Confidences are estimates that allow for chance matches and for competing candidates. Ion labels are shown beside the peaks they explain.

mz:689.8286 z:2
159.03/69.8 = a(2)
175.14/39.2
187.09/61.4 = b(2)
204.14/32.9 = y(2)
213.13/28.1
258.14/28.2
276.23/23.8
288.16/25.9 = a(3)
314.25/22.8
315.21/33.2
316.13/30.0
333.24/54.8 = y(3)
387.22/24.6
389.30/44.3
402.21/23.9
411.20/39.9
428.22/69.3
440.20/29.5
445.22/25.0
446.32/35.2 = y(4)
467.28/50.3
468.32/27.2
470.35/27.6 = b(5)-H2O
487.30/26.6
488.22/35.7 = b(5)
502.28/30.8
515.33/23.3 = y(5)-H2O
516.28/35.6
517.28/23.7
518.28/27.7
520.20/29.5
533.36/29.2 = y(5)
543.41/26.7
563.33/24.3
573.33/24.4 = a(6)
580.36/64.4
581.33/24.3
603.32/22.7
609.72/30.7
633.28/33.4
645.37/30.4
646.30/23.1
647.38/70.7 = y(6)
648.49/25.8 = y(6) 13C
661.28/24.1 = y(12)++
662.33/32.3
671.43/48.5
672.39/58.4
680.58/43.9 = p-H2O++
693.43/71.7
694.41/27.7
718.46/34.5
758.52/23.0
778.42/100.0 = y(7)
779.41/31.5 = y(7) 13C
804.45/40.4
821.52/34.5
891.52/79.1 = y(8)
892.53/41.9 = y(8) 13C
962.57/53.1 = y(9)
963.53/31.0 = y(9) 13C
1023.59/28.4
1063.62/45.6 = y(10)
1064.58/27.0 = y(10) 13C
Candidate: GEETALMNSIEGK
Match confidence: 0.99
Modified residues: none; Monoisotopic mass: 1377.6446 Da; Error: -1.4 ppm; Backbone bonds with an ion: 11 of 12; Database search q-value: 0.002; Observed mass: 1377.643 Da; Cleavage: one end was not made by the enzyme

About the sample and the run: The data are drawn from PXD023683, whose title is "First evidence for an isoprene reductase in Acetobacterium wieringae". An anaerobic enrichment culture dominated by Acetobacterium wieringae (with a minor Comamonas sp.) was grown on H2/bicarbonate with or without isoprene to find proteins involved in isoprene reduction to methylbutene. Label-free comparative metaproteomics of replicate cultures from both conditions was combined with metagenome-assembled genomes. Experimental condition: organism: enrichment culture (Acetobacterium wieringae and Comamonas sp.); material: cells; medium: H2/bicarbonate minimal medium; treatment: isoprene; time: 10 days. The protein sample was treated with trypsin for digestion. The spectra come from Orbitrap Fusion Lumos, and fragmentation was by HCD. Fragment tolerance: 0.5 m/z.